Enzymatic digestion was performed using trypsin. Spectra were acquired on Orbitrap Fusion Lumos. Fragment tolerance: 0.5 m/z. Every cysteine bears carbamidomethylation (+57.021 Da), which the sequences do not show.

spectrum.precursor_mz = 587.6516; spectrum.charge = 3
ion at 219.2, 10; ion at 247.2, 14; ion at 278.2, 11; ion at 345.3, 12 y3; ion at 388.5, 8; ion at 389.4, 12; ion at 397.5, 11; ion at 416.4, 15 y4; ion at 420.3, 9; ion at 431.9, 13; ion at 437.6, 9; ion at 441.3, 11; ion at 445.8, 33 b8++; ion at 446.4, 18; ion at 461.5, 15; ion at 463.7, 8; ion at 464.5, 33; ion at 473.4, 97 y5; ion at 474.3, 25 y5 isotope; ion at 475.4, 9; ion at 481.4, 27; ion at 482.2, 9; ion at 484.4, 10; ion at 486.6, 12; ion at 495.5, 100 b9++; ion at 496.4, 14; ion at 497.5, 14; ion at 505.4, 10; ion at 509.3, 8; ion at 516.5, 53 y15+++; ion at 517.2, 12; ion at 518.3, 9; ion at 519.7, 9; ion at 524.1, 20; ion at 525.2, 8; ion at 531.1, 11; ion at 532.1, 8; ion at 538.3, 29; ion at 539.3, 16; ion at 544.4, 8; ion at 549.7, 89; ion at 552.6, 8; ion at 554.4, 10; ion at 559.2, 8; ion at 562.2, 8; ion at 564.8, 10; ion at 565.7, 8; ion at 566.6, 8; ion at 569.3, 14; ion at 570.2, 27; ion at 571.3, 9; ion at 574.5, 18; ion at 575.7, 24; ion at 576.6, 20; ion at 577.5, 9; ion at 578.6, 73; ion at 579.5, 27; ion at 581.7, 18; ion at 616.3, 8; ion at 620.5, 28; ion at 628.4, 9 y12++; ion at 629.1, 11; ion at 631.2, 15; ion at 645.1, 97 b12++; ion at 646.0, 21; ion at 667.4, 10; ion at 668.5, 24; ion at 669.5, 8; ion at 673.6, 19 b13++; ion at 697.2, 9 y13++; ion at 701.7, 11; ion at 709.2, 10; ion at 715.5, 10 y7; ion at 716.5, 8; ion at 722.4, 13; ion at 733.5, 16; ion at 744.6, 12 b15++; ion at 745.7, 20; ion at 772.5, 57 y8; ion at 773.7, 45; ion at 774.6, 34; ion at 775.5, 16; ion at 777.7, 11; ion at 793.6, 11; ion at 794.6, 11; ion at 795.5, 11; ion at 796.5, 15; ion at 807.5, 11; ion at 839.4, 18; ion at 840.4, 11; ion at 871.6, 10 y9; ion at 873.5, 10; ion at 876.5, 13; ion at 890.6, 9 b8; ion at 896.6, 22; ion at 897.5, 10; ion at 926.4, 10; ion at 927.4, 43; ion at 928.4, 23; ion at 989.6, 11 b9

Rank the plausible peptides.
DVGPHRDLVGELGAAVR
Certainty: 99%

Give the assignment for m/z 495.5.
The peak at m/z 495.5 comes from b9++, that is, the first 9 residues (DVGPHRDLV), charge 2+.

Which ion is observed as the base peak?
It is b9++ at m/z 495.5: the first 9 residues (DVGPHRDLV), charge 2+.